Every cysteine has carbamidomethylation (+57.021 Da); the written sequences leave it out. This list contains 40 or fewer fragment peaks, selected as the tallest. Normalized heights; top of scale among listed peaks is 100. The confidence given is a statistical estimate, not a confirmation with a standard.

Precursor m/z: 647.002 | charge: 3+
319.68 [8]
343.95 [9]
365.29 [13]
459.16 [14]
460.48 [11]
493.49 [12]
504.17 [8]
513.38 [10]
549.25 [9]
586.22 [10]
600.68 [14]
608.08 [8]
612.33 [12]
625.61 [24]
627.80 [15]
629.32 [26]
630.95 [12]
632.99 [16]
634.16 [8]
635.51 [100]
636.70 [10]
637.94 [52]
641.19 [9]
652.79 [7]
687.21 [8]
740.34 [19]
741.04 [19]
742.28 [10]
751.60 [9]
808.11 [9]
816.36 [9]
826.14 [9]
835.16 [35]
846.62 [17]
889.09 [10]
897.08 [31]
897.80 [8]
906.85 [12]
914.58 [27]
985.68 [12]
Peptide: NRPAQATSQAGQNRPNTK [99%]
PTMs: none
Calculated monoisotopic mass: 1937.9780 Da
Intensity explained: 36%
Protein's organism: Trichococcus patagoniensis
Precursor neutral mass: 1937.984 Da
Peptide ends: one end was not made by the enzyme
Order taken from the database: N1-R2, P3-Q5, S8-Q9, G11-Q12, N13-R14, P15-N16
Matched peaks: 835.16: y16 2+, 897.08: b17 2+, 914.58: y8, 741.04: b14 2+, 846.62: b16 2+, 459.16: y4, 600.68: y11 2+, 365.29: y6 2+, 985.68: y9, 493.49: y9 2+, 513.38: b10 2+, 549.25: b5-H2O, 641.19: precursor-H2O 3+, 319.68: b6 2+, 687.21: y13 2+

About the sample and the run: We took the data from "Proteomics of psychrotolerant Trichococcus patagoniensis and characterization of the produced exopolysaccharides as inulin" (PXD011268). The sample was obtained from Trichococcus patagoniensis. Conditions of this sample: strain: DSM 18806T; material: cells; treatment: growth at 0 °C; extract: French press lysate, in-gel tryptic digest; fraction: gel slice a. Cleavage enzyme: trypsin. These are CID spectra acquired on LTQ Orbitrap. The fragment scans are low resolution (about ±0.5 m/z).